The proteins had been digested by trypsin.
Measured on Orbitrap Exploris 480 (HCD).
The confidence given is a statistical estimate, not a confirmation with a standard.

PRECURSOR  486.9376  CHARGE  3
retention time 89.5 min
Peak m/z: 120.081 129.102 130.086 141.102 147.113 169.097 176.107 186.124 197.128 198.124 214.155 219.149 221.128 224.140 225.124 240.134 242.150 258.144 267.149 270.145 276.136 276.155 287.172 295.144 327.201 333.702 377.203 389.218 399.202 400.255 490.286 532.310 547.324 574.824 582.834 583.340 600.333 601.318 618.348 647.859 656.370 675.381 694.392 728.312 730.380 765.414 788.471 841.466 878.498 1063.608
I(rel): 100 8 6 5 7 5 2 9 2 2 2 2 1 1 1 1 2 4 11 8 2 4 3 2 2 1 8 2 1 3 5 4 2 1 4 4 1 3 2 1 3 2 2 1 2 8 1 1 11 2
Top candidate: FFTK(cam)LFQLTEK
Posterior probability: 90%
Theoretical neutral mass: 1457.7919 Da; Precursor mass error: -0.6 ppm; Bonds covered: 10 of 10; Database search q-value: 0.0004; Neutral mass: 1457.791 Da
Annotated peaks: [(120.081, "imm F"), (878.498, "y7"), (267.149, "a2"), (129.102, "y1-H2O"), (377.203, "y3"), (765.414, "y6"), (147.113, "y1"), (130.086, "y1-NH3"), (490.286, "y4"), (583.340, "y9^2+i"), (258.144, "y2-H2O"), (582.834, "y9^2"), (532.310, "y8^2"), (276.155, "y2"), (656.370, "y10^2"), (601.318, "y5-NH3"), (287.172, "int. TK(cam)"), (400.255, "int. TK(cam)L"), (694.392, "b5"), (618.348, "y5"), (547.324, "int. FTK(cam)L"), (389.218, "int. LFQ"), (1063.608, "y8"), (214.155, "int. QL-CO"), (295.144, "b2"), (242.150, "int. QL"), (276.136, "int. FQ"), (600.333, "y5-H2O"), (841.466, "b6"), (647.859, "y10-NH3^2")]